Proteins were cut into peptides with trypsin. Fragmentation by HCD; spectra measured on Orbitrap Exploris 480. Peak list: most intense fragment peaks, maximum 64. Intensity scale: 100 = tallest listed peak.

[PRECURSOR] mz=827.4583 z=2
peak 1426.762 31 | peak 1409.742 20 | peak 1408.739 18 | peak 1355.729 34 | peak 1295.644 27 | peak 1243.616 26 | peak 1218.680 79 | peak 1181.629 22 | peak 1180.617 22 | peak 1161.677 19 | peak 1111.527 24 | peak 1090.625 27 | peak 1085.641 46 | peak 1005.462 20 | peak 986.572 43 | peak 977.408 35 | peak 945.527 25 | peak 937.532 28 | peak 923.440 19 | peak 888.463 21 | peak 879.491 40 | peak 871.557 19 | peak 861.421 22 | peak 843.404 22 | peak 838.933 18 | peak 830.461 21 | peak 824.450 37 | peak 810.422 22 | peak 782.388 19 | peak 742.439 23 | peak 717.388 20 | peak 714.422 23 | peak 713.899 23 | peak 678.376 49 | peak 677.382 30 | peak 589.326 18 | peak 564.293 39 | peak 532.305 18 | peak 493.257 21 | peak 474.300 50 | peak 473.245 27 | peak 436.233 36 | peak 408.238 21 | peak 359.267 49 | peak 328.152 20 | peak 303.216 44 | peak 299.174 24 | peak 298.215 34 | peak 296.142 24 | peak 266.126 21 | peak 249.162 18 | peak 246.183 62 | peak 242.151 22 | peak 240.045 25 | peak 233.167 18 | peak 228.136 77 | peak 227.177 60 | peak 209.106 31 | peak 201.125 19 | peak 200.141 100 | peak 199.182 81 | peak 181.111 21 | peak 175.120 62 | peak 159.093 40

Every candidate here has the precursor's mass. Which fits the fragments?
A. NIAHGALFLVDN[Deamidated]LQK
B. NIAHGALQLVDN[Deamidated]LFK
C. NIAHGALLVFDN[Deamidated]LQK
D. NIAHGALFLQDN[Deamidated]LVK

D; NIAHGALFLQDN[Deamidated]LVK. Matched b and y ion counts: 16 for A, 12 for B, 12 for C and 23 for D.

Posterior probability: 0.99
Fragment annotation: 246.183 = y2 +VK; 359.267 = y3 +L; 474.300 = y4 +N[Deamidated]; 589.326 = y5 +D; 717.388 = y6 +Q; 830.461 = y7 +L; 1090.625 = y9 +LF; 1161.677 = y10 +A; 1218.680 = y11 +G; 1355.729 = y12 +H; 678.376 = y12++; 1426.762 = y13 +A; 713.899 = y13++; 228.136 = b2 +NI; 299.174 = b3 +A; 436.233 = b4 +H; 493.257 = b5 +G; 564.293 = b6 +A; 677.382 = b7 +L; 824.450 = b8 +F; 937.532 = b9 +L; 1180.617 = b11 +QD; 1295.644 = b12 +N[Deamidated]; 1408.739 = b13 +L; 1409.742 = y13-NH3; 200.141 = a2; 408.238 = a4; 181.111 = internal AH-CO; 209.106 = internal AH; 242.151 = internal LQ; 266.126 = internal AHG; 1181.629 = b11 isotope